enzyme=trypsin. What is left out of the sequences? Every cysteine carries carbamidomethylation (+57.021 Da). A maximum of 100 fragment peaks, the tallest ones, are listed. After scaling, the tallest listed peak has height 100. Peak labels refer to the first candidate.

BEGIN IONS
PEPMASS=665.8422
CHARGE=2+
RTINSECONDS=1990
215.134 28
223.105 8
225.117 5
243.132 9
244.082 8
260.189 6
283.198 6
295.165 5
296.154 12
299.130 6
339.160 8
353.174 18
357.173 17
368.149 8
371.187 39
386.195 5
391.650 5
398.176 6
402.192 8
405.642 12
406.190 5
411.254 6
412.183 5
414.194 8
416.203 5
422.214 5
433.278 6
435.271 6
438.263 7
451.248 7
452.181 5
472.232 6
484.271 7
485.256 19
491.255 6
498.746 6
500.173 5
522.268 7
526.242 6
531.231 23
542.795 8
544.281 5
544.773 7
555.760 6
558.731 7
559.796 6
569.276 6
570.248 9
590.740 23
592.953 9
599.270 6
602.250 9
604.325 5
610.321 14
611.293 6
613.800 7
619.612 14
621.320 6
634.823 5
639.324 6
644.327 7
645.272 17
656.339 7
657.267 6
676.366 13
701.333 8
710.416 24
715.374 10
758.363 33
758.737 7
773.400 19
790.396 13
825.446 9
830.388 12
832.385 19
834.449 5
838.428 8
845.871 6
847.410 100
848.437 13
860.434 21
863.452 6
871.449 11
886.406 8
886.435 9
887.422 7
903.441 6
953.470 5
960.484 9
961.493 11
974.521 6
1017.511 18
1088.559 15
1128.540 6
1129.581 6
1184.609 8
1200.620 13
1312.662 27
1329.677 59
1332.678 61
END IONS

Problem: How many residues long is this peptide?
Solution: 13 residues.

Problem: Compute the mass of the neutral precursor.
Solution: 1329.670 Da, which is the difference m/z − 1.00728 multiplied by 2.

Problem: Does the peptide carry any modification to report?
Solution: The answer is no.

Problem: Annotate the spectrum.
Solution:
mz,ion
215.134,a(2)+
225.117,b(2)-H2O+
243.132,b(2)+
296.154,b(3)-H2O+
339.160,int. ENL-H2O
353.174,b(4)-H2O+
357.173,int. ENL
371.187,b(4)+
402.192,int. GDTK
472.232,y(9)-NH3++
484.271,b(5)+
498.746,b(10)-H2O++
544.773,y(11)++
555.760,b(11)-H2O++
621.320,b(12)++
790.396,y(7)+
830.388,y(8)-NH3+
847.410,y(8)+
960.484,y(9)+
1017.511,y(10)+
1088.559,y(11)+
1128.540,b(11)+
1184.609,y(12)-NH3+

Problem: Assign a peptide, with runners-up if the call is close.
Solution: ELAGIGDTKENLA - 99%

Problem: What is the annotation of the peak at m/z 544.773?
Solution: m/z 544.773 is y(11)++: the last 11 residues (AGIGDTKENLA), charge 2+.

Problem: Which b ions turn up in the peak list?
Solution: b2, b4, b5, b11 and b12.

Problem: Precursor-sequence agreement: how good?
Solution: The error is -5.8 ppm, given a calculated m/z of 665.8461.